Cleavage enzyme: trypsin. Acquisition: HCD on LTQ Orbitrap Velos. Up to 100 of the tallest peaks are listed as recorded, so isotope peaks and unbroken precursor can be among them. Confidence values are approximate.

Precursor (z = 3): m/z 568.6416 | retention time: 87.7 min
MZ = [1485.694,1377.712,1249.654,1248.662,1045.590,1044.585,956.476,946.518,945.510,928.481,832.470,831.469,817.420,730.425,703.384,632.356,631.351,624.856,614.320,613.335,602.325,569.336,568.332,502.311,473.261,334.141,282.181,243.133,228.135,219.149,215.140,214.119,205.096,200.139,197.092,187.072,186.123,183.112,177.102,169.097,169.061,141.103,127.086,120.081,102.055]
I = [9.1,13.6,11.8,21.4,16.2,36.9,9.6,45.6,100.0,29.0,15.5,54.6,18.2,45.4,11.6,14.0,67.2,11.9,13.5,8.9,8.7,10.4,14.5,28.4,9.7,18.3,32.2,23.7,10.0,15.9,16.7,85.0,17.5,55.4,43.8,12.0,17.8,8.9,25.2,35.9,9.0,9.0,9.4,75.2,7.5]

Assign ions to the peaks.
102.055 -> imm E | 120.081 -> imm F | 169.061 -> EG-H2O internal | 177.102 -> GF-CO internal | 186.123 -> a2+ | 187.072 -> EG internal | 197.092 -> b2-NH3+ | 200.139 -> NI-CO internal | 205.096 -> GF internal | 214.119 -> b2+ | 215.140 -> IE-CO internal | 228.135 -> NI internal | 243.133 -> IE internal | 334.141 -> EGF internal | 473.261 -> y8++ | 502.311 -> y4+ | 613.335 -> y5-H2O+ | 614.320 -> y5-NH3+ | 631.351 -> y5+ | 632.356 -> y5+ M+1 | 730.425 -> y6+ | 831.469 -> y7+ | 832.470 -> y7+ M+1 | 928.481 -> y8-NH3+ | 945.510 -> y8+ | 946.518 -> y8+ M+1 | 956.476 -> b9-H2O+ | 1044.585 -> y9+ | 1045.590 -> y9+ M+1 | 1248.662 -> y11+ | 1377.712 -> y12+

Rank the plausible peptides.
VNIEGFVNTVEQARK
Confidence: 99%
Next best: none in contention

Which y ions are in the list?
y4, y5, y6, y7, y8, y9, y11 and y12.

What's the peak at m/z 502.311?
The ion y4+ gives the peak at m/z 502.311; it corresponds to the last 4 residues (QARK), charge 1+.

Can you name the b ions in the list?
b2.

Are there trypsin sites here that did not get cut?
Missed sites: 1, after R14.